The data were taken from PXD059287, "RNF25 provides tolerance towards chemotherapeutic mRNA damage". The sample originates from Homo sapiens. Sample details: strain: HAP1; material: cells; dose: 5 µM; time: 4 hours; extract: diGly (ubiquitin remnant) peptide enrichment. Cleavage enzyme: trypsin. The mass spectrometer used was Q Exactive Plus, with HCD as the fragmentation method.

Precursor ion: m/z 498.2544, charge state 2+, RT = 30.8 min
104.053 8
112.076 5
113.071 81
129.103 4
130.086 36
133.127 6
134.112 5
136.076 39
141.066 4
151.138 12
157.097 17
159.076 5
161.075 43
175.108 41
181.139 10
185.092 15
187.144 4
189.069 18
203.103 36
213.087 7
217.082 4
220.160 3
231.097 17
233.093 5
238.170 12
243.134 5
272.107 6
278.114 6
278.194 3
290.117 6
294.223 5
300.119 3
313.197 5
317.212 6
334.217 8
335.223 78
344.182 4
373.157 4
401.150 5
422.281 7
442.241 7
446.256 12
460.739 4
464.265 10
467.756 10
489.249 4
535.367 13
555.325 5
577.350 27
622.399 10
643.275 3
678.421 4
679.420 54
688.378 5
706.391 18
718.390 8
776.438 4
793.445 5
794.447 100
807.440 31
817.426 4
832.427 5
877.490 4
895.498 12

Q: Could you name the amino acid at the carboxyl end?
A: K (lysine).

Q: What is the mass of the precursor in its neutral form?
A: 994.494 Da, which is the difference m/z − 1.00728 multiplied by 2.

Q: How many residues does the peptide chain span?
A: Number of residues: 9.

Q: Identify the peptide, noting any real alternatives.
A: GMTELEPSK[Label:2H(4)] (secure)

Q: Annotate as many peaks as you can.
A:
imm. M 104.053
y1-H2O 133.127
y1-NH3 134.112
y1 151.138
a2 161.075
b2 189.069
y2-H2O 220.160
y2 238.170
b3-H2O 272.107
b3 290.117
y3-H2O 317.212
y3 335.223
internal TEL 344.182
b4-H2O 401.150
y4-H2O 446.256
y8-H2O(2+) 460.739
y4 464.265
precursor-H2O(2+) 489.249
y5 577.350
b6-H2O 643.275
y6-H2O 688.378
y6 706.391
y7 807.440

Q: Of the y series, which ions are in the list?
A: y1, y2, y3, y4, y5, y6 and y7.

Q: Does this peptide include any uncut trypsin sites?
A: Count: 0.

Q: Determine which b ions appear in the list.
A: b2 and b3.